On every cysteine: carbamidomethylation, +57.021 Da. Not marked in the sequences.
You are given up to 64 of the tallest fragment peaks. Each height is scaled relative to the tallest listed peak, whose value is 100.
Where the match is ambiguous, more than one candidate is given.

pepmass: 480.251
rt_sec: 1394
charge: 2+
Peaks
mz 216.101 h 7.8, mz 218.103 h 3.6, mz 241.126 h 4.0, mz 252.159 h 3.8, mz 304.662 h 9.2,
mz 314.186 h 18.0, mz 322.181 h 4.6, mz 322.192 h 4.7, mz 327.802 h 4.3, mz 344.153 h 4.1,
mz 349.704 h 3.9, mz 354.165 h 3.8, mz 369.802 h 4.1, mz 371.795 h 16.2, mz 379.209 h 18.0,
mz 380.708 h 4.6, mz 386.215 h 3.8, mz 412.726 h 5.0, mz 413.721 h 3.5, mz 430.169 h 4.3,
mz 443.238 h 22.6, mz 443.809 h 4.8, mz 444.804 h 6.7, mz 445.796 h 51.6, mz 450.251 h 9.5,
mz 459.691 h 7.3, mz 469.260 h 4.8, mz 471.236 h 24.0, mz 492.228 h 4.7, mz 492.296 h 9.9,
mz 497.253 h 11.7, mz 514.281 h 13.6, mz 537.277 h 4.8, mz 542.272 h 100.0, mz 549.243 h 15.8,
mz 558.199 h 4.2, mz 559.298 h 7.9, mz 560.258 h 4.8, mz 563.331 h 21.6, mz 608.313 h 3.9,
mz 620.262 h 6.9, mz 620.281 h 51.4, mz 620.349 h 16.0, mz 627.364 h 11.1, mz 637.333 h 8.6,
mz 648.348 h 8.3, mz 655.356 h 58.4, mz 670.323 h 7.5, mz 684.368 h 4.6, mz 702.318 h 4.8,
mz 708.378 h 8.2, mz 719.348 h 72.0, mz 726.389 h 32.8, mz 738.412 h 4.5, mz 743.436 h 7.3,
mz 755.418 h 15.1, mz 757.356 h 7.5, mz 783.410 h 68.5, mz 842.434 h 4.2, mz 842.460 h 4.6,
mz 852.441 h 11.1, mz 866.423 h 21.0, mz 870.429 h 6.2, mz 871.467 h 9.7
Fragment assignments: 471.24 = b4, 542.27 = b5, 655.36 = b6, 726.39 = b7, 783.41 = b8, 216.10 = y3-H2O, 608.31 = y7-H2O, 304.66 = y7-H2O^2+, 708.38 = b7-H2O, 852.44 = b9-H2O, 443.24 = a4, 627.36 = a6, 755.42 = a8, 379.21 = internal GLHA
Top hit: YGLHAIAGSA
ID confidence: 0.95
Formula: C43H66N12O13 | Calculated monoisotopic mass: 958.4872 Da | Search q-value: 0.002 | From protein: TonB-dependent receptor (CCNA_01859, A0A0H3C8C8) | Taxon: Caulobacter vibrioides | Observed mass: 958.487 Da | Peptide ends: one end was not made by the enzyme

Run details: Species: Caulobacter vibrioides NA1000. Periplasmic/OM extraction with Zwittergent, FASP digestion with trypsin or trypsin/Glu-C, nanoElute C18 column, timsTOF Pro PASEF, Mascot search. Recorded for this sample: strain: NA1000; medium: PYE. Peptides were produced with trypsin as the protease. Measurements were performed with timsTOF Pro as the instrument.